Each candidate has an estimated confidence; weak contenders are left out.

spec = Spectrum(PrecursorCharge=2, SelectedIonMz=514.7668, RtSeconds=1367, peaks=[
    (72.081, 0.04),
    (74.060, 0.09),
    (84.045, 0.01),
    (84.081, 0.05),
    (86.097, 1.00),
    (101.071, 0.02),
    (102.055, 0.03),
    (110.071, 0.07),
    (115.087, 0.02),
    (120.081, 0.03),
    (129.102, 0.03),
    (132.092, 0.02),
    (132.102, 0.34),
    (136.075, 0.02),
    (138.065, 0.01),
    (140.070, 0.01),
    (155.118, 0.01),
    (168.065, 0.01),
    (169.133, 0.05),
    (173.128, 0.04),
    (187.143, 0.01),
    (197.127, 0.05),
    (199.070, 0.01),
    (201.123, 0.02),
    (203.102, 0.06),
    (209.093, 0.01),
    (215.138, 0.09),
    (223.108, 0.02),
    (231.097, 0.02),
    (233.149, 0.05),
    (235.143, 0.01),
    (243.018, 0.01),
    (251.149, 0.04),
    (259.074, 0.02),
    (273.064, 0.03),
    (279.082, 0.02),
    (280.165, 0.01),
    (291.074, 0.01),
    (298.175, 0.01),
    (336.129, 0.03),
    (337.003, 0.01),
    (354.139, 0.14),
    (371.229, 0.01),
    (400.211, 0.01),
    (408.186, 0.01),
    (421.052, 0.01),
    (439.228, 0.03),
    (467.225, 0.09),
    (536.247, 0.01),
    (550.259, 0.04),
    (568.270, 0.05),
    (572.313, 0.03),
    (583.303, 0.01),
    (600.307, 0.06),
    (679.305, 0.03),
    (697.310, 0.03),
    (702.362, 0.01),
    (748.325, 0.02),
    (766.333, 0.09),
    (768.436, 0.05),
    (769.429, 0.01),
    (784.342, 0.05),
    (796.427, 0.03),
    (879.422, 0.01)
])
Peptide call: SEHLTESIL
P(correct): 0.99
PTMs: none
Molecular formula: C44H73N11O17
Precursor mass error: +0.4 ppm
Explained intensity: 75%
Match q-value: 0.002
Protein match: Guanylate-binding protein 4 (GBP4, Q96PP9)
Position in protein: 429-437
Protein's organism: Homo sapiens
Precursor neutral mass: 1027.519 Da
Fragment assignments: L/I immonium at 86.10 | y1 at 132.10 | b3 at 354.14 | b4 at 467.23 | b7-H2O at 766.33 | LT internal at 215.14 | T immonium at 74.06 | H immonium at 110.07 | TE-CO internal at 203.10 | b7 at 784.34 | b5 at 568.27 | LT-H2O internal at 197.13 | b5-H2O at 550.26 | SI-CO internal at 173.13 | HL internal at 251.15 | b6-H2O at 679.31 | b3-H2O at 336.13 | b6 at 697.31 | E immonium at 102.06 | a4 at 439.23 | TE internal at 231.10 | SI internal at 201.12 | b2-H2O at 199.07 | b8-H2O at 879.42 | E-H2O immonium at 84.05 | LT-CO internal at 187.14

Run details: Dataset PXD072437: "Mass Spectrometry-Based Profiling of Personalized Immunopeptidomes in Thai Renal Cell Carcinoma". Species of origin: Homo sapiens. Conditions of this sample: material: kidney tumour tissue; clinical group: renal cell carcinoma; extract: HLA class I immunopeptides (W6/32 immunoprecipitation); fraction: 3. These are peptides measured without any protease digest. Data acquired on Q Exactive HF.